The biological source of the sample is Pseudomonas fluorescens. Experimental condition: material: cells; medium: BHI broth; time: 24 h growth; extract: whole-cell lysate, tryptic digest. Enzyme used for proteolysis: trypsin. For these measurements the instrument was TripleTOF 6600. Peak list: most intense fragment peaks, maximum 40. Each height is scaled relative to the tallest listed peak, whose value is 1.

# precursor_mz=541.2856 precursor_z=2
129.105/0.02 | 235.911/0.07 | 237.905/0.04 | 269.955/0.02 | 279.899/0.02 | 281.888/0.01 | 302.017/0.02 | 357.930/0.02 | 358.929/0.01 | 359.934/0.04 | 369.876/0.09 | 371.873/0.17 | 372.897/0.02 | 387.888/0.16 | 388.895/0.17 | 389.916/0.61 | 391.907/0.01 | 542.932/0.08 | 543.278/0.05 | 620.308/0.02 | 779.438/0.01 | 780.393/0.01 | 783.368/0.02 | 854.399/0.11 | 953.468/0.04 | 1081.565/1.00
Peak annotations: y_6+ (620.308); y_7+ (783.368); y_8+ (854.399); y_9+ (953.468); p+ (1081.565)
Peptide: KVAYTEGSAR (90%)
Mods: none | Theoretical neutral mass: 1080.5564 Da | Precursor error: +0.3 ppm | Residues the ladder does not order: T5-R10